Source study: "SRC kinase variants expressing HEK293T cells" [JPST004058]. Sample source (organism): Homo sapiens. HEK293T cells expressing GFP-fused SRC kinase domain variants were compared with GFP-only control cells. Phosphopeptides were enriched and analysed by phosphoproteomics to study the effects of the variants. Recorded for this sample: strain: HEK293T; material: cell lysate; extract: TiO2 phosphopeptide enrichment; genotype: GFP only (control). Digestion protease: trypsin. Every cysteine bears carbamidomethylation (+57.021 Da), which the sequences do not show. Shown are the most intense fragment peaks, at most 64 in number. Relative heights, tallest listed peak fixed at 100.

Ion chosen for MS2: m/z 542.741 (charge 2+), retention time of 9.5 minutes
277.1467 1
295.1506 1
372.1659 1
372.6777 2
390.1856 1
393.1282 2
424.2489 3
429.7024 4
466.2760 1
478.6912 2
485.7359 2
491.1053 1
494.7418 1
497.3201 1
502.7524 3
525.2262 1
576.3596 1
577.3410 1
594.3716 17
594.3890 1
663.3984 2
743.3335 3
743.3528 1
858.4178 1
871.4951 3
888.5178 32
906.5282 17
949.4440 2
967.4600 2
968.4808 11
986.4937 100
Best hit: S(+79.97)RS(+79.97)PPRPK
Confidence: highly likely
Runners-up: none found
PTMs: phosphorylation on S1 and phosphorylation on S3
Molecular formula: C39H71N15O17P2
Explained intensity: 15%
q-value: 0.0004
Species: Homo sapiens
Residues whose order the peaks leave open: S1-S3, P5-K8
Matched peaks: 497.3201 y4, 594.3716 y5 +P, 491.1053 b3 +S(+79.97)RS(+79.97), 577.3410 y5-NH3, 663.3984 y6-H3PO4, 743.3528 y6-H2O, 372.6777 y6-NH3(2+), 393.1282 b3-H3PO4, 743.3335 b6-H3PO4, 372.1659 b6-H3PO4(2+)